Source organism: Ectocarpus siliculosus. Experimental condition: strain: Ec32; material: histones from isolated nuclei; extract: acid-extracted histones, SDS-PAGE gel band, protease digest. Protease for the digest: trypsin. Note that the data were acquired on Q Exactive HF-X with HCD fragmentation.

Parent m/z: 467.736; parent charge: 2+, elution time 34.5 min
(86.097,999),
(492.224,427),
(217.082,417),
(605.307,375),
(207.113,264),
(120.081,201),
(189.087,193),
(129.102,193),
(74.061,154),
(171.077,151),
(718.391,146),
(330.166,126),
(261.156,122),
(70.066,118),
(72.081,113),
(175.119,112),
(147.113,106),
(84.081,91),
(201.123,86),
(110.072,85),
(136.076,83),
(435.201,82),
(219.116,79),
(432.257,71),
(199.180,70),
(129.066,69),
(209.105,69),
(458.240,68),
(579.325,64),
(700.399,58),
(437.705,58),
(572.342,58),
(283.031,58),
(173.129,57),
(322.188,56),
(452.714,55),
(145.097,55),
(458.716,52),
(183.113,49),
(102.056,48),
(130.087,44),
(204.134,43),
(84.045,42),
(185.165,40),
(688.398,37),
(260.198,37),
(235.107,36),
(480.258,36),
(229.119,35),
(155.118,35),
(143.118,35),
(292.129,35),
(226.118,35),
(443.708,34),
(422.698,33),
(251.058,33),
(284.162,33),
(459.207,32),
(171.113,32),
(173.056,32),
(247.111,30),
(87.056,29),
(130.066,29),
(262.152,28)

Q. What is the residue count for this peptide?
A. Its length is 9 residues.

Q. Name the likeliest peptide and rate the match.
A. TDILGC[+71.0371]GGK
Estimated probability: 90%
Other possibilities: nothing close

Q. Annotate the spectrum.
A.
ion	m/z
a1	74.061
Imm-K-NH3	84.081
Imm-L/I	86.097
y1-H2O	129.102
y1-NH3	130.087
int LG-CO	143.118
y1	147.113
int LG	171.113
a2	189.087
int DI-CO	201.123
y2	204.134
b2	217.082
int DI	229.119
y3	261.156
b3	330.166
y4	435.201
int ILGC[+71.0371]	458.240
y5	492.224
y6	605.307
y7	718.391

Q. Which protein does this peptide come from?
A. Uncharacterized protein (Esi_0209_0036, D7FQW4), residues 150 to 158.

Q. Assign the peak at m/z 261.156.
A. Ion: y3. m/z: 261.156. Corresponds to the last 3 residues (GGK), charge 1+.

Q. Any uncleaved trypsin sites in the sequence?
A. None present.